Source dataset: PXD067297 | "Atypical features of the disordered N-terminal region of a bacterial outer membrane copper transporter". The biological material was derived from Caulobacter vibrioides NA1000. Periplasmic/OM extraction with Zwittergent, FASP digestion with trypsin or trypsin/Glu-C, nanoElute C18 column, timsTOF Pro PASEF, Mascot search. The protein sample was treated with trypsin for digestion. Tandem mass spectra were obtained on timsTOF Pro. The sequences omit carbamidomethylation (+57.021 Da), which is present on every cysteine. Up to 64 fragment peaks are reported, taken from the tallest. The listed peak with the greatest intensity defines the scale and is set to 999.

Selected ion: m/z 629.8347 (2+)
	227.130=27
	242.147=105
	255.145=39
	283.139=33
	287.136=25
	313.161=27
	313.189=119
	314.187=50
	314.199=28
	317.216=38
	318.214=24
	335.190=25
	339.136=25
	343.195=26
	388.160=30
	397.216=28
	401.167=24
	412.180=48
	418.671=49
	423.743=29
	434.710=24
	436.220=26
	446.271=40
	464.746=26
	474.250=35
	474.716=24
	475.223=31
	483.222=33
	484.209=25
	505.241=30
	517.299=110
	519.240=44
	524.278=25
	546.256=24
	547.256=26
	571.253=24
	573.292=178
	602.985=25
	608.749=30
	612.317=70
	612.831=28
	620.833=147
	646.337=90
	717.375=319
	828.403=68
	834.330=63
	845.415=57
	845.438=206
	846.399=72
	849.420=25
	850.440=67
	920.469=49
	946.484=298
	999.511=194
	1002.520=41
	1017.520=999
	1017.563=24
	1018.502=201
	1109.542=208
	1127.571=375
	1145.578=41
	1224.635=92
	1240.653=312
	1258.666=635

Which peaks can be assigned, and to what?
317.22 y3, 517.30 y5, 646.34 y6, 717.38 y7, 845.44 y8, 946.48 y9, 1017.52 y10, 1145.58 y11, 573.29 y11^2, 242.15 b2, 313.19 b3, 828.40 y8-17, 464.75 y9-18^2, 999.51 y10-18, 1127.57 y11-18, 397.22 b4-17, 524.28 b5-18, 620.83 prec-18^2, 1258.67 prec, 401.17 int AEAE

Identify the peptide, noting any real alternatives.
IQATQAEAEGLK
Confidence: almost certain
Competing matches: none close